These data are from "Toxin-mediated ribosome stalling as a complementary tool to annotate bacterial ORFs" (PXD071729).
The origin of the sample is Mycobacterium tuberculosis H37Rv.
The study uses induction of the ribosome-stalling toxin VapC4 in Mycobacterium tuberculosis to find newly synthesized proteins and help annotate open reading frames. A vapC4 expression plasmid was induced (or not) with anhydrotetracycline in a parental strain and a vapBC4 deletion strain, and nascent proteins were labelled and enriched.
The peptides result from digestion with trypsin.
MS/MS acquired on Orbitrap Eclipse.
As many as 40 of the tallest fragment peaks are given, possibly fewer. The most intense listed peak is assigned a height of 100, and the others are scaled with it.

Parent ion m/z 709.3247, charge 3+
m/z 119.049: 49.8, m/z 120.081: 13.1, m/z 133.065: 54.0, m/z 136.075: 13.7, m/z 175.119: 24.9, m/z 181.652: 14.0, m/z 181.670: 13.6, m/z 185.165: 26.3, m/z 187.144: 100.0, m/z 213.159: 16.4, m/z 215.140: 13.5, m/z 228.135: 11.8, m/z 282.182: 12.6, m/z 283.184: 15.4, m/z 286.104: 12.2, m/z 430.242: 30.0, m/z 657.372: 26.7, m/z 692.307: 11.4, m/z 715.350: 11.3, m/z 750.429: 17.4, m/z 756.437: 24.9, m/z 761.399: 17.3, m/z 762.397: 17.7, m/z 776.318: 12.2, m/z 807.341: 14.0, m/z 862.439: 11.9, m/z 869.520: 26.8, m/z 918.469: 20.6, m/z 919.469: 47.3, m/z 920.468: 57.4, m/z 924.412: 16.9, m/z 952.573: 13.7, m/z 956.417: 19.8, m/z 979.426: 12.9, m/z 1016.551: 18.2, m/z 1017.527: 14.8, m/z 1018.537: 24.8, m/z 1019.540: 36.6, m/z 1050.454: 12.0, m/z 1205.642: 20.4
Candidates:
1. TIFLTTHDM[Oxidation]ATADELC[Carbamidomethyl]DR, fairly confident
Mods: oxidation on M9 and carbamidomethylation on C16
Theoretical neutral mass: 2124.9456 Da
Explained intensity: 24%
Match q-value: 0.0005
Protein: Fluoroquinolones export ATP-binding protein Rv2688c (Rv2688c, P9WQL7)
Protein positions: 198-215
What each peak is:
y1: 175.119
y5: 692.307
y6: 807.341
y8: 979.426
y9: 1050.454
y16++: 956.417
b2: 215.140
a2: 187.144
imm F: 120.081